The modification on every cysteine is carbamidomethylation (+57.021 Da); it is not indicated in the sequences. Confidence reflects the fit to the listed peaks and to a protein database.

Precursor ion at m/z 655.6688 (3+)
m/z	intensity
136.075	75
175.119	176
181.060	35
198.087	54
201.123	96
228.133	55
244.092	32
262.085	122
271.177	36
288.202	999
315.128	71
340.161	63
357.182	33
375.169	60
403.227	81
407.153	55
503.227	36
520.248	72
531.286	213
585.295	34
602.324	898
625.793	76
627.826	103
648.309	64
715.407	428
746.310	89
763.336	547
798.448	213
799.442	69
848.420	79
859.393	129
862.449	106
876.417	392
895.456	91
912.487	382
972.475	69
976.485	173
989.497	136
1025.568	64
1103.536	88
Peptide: KNNYQDIINM[+15.9949]IAQDIR [near certain, 99%]
Modifications: oxidation on M10 | Chemical formula: C83H137N25O28S | Theoretical neutral mass: 1963.9786 Da | Residues whose order the peaks leave open: K1-N3
Matched peaks:
| m/z | ion |
|---|---|
| 136.075 | Y immonium |
| 175.119 | y1 |
| 228.133 | internal IN |
| 244.092 | internal QD |
| 262.085 | internal NM[+15.9949] |
| 271.177 | y2-NH3 |
| 288.202 | y2 |
| 315.128 | internal AQD |
| 340.161 | b3-NH3 |
| 357.182 | b3 |
| 375.169 | internal INM[+15.9949] |
| 403.227 | y3 |
| 407.153 | internal YQD |
| 503.227 | b4-NH3 |
| 520.248 | b4 |
| 531.286 | y4 |
| 585.295 | y5-NH3 |
| 602.324 | y5 |
| 625.793 | b10²⁺ |
| 648.309 | b5 |
| 715.407 | y6 |
| 746.310 | b6-NH3 |
| 763.336 | b6 |
| 798.448 | y7-CH4SO |
| 848.420 | a7 |
| 859.393 | b7-NH3 |
| 862.449 | y7 |
| 876.417 | b7 |
| 912.487 | y8-CH4SO |
| 972.475 | b8-NH3 |
| 976.485 | y8 |
| 989.497 | b8 |
| 1025.568 | y9-CH4SO |
| 1103.536 | b9 |

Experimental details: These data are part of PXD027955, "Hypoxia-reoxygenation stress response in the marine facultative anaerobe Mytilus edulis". Source organism: Mytilus edulis. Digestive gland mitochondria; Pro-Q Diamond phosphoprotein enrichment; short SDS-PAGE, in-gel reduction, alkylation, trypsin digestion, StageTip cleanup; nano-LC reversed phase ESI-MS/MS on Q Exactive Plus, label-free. Sample conditions: material: digestive gland mitochondria; extract: phosphoprotein enrichment; treatment: normoxic control. Peptides were generated by digestion with trypsin.